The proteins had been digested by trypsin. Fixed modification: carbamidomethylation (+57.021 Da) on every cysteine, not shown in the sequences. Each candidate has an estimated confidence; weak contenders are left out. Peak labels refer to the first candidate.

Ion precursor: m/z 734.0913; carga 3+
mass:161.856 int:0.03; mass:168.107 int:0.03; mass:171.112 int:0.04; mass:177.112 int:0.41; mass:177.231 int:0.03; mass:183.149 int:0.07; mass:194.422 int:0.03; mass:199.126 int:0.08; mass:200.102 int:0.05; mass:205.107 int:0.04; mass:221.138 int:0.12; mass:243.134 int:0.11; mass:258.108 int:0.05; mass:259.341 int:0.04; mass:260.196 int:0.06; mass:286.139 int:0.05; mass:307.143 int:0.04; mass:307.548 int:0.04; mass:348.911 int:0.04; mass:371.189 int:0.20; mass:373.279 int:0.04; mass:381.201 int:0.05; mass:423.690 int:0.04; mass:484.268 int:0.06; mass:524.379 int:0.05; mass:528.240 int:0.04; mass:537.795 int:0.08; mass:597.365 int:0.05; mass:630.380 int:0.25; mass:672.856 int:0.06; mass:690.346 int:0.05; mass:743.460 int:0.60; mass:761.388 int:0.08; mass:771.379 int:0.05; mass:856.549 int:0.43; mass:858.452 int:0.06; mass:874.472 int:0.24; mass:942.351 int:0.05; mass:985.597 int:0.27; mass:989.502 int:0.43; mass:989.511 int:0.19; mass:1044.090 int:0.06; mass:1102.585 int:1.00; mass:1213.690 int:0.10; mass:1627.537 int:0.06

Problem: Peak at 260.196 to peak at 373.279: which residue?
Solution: That is a gap of 113.083, so it matches leucine or isoleucine (L/I) (residue mass 113.084).

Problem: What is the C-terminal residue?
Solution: K = lysine.

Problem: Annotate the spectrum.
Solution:
mz,ion
260.196,y2 +LK
373.279,y3 +I
630.380,y5 +EQ
743.460,y6 +L
856.549,y7 +I
985.597,y8 +E
1213.690,y10 +DL
1044.090,y18²⁺
761.388,b7
381.201,b7²⁺
874.472,b8 +L
1102.585,b10 +LD
672.856,b12²⁺ +LE
183.149,a2
171.112,internal GL
243.134,internal LE
258.108,internal EQ
371.189,internal LEQ

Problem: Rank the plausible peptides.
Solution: IPLNEHGLLDLEILEQILK (0.99)

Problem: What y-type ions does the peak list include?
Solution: y2, y3, y5, y6, y7, y8, y10 and y18.

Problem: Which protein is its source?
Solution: Aminotransferase (BCM300_01526, A0A238GX37, Helicobacter pylori), residues 162 to 180; number of other genes with the same peptide: 10.

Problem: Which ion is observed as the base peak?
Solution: At m/z 1102.585: b10, corresponding to the first 10 residues (IPLNEHGLLD), charge 1+.

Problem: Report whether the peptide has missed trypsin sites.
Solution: Missed sites: 0.